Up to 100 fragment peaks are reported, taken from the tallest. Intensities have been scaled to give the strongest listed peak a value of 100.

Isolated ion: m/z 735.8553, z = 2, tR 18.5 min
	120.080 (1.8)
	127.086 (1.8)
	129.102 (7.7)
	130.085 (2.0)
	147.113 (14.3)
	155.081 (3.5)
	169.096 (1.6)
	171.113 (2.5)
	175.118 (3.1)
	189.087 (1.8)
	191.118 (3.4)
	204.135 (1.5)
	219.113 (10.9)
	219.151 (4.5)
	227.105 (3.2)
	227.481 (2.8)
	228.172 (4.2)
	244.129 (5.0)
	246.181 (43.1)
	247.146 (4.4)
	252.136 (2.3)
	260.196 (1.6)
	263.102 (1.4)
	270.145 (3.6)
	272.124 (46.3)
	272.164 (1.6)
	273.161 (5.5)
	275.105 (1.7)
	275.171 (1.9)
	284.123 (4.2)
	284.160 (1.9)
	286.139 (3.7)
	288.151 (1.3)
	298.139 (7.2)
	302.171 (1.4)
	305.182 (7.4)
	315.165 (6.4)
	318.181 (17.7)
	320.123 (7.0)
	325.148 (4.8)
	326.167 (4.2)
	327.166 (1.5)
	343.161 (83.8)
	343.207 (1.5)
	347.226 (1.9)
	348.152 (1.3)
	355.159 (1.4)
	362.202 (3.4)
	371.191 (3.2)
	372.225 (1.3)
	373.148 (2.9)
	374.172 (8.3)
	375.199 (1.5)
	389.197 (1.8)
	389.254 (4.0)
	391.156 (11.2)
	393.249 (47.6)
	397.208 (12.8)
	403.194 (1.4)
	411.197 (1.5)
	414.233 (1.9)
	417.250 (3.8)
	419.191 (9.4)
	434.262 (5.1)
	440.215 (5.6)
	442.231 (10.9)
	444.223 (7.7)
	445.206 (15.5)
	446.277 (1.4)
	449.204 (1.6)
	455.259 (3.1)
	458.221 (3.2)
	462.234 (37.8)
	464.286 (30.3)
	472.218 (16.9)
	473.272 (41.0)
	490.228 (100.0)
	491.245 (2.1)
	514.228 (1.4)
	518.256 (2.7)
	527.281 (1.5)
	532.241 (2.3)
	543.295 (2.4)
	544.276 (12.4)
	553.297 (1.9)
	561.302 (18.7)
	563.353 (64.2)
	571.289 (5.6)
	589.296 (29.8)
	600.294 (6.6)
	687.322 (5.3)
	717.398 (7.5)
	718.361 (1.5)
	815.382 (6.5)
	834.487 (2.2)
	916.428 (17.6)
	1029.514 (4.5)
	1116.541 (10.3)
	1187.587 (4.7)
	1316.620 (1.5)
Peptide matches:
- GPEASITQSPAC[Carbamidomethyl]PR	90%
Chemical formula: C60H99N19O22S | Theoretical neutral mass: 1469.6933 Da | Precursor mass error: +1.9 ppm
Assignments: 127.086: a(2) | 155.081: b(2) | 175.118: y(1) | 284.123: b(3) | 327.166: a(4) | 355.159: b(4) | 600.294: y(5) | 687.322: y(6) | 815.382: y(7) | 916.428: y(8) | 1029.514: y(9) | 1116.541: y(10) | 1187.587: y(11) | 1316.620: y(12)

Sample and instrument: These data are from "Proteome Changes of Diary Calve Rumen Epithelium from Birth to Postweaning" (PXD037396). The biological material was derived from Bos taurus. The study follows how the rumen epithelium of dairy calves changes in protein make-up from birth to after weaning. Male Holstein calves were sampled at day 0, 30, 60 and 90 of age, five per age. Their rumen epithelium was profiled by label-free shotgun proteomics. Recorded for this sample: strain: Holstein; material: rumen epithelium. Enzyme: trypsin. The measurements used Q Exactive HF as the mass spectrometer and HCD for fragmentation.